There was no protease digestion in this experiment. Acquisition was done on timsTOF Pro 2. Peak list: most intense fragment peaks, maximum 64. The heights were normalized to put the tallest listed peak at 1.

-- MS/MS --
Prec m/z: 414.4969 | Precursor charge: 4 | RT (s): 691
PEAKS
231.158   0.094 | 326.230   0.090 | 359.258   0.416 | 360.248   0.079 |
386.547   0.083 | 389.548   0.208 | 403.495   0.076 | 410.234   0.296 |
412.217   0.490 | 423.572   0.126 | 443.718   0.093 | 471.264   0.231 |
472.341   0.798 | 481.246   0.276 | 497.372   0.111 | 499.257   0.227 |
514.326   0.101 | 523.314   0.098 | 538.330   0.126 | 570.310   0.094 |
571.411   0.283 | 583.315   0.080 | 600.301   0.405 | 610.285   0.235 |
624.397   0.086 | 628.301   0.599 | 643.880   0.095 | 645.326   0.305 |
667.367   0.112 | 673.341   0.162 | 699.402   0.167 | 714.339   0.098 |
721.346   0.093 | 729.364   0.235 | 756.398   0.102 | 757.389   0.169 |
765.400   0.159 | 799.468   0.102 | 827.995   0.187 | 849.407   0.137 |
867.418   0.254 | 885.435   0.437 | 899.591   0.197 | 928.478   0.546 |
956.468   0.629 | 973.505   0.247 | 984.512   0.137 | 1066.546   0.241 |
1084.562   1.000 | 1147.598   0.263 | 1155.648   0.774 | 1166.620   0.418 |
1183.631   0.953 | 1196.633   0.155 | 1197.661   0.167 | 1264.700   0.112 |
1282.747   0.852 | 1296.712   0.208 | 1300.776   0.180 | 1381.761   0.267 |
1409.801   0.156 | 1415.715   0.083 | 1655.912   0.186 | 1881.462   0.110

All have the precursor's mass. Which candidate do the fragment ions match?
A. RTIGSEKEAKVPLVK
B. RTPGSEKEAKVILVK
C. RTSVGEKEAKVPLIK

Best fit: B
Count the b and y ions that match: 4 for A, 16 for B and 2 for C.

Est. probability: 0.99
Peaks accounted for:
m/z 359.26: y3 +LVK
m/z 472.34: y4 +I
m/z 571.41: y5 +V
m/z 899.59: y8 +EAK
m/z 1300.78: y12
m/z 699.40: y13++ +P
m/z 412.22: b4
m/z 499.26: b5 +S
m/z 628.30: b6 +E
m/z 756.40: b7 +K
m/z 885.44: b8 +E
m/z 956.47: b9 +A
m/z 1084.56: b10 +K
m/z 1183.63: b11 +V
m/z 1296.71: b12 +I
m/z 1409.80: b13 +L
m/z 1282.75: y12-H2O
m/z 481.25: b5-H2O
m/z 610.29: b6-H2O
m/z 867.42: b8-H2O
m/z 1066.55: b10-H2O
m/z 1166.62: b11-NH3
m/z 583.32: b11-H2O++
m/z 471.26: a5
m/z 600.30: a6
m/z 928.48: a9
m/z 1155.65: a11
m/z 410.23: parent-NH3++++
m/z 828.00: parent++